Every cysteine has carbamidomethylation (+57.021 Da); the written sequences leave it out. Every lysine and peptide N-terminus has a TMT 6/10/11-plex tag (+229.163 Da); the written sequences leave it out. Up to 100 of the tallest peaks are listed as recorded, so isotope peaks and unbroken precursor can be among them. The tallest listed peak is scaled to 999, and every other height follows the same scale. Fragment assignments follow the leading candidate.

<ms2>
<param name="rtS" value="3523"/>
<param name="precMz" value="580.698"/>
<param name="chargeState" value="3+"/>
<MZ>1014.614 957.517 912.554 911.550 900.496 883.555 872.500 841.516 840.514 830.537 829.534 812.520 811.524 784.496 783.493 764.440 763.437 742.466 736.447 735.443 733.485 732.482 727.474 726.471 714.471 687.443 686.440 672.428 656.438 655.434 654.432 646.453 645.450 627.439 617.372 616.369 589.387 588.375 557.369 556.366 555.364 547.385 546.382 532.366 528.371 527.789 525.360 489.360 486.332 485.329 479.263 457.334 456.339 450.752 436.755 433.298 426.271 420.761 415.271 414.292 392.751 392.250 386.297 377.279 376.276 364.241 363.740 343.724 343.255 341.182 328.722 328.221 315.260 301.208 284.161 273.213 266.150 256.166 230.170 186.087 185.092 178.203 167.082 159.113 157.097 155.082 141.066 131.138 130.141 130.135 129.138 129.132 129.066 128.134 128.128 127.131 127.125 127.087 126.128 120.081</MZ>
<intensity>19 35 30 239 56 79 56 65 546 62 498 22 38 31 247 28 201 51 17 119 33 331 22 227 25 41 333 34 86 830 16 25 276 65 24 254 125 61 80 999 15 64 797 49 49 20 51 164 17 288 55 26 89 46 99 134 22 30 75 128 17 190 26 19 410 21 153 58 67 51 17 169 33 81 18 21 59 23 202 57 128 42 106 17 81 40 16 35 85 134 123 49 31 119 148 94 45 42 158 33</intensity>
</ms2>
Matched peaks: 376.276 y(1) +K, 489.360 y(2) +I, 546.382 y(3) +G, 645.450 y(4) +V, 732.482 y(5) +S, 829.534 y(6) +P, 415.271 y(6)^2+, 1014.614 y(9) +GGA, 301.208 b(1) +A, 414.292 b(2) +L, 485.329 b(3) +A, 556.366 b(4) +A, 655.434 b(5) +V, 726.471 b(6) +A, 783.493 b(7) +G, 840.514 b(8) +G, 911.550 b(9) +A, 528.371 y(3)-18, 627.439 y(4)-18, 714.471 y(5)-18, 811.524 y(6)-18, 273.213 a(1), 386.297 a(2), 457.334 a(3), 812.520 a(8), 883.555 a(9), 129.066 internal AG, 157.097 internal VG, 167.082 internal PS-18, 185.092 internal PS, 186.087 internal AGG, 256.166 internal LAA, 266.150 internal PSV-18, 284.161 internal PSV, 341.182 internal PSVG, 230.170 tag ion, 126.128 reporter ion, 127.125 reporter ion, 127.131 reporter ion, 128.128 reporter ion, 128.134 reporter ion, 129.132 reporter ion, 129.138 reporter ion, 130.135 reporter ion, 130.141 reporter ion, 131.138 reporter ion, 377.279 y(1) 13C, 486.332 b(3) 13C, 547.385 y(3) 13C, 557.369 b(4) 13C, 646.453 y(4) 13C, 656.438 b(5) 13C, 727.474 b(6) 13C, 733.485 y(5) 13C, 784.496 b(7) 13C, 830.537 y(6) 13C, 841.516 b(8) 13C, 912.554 b(9) 13C
Best hit: ALAAVAGGAPSVGIK
Estimated confidence: 99%
Other contenders: none in contention
PTMs: only the fixed ones | Molecular formula: C73[13C]8H140N18[15N]2O21 | Share of listed intensity explained: 75% | Cleavages seen: 14 of 14 | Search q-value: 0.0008 | Source protein: Proteasome subunit alpha type-2 (Psma2, P49722) | Location: 25-39 | Observed mass: 1739.072 Da | Cleavage: one end was not made by the enzyme

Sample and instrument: The sample was prepared from Mus musculus. Sample conditions: run type: fraction series; material: liver; genotype: Hlcs floxed; time: 24 h fasted; tmt mix: eGFP-injected control and iCre-injected Hlcs liver knockout; fraction: 12. The protein sample was treated with trypsin for digestion. Mass spectrometer Orbitrap Fusion Lumos, fragmentation HCD.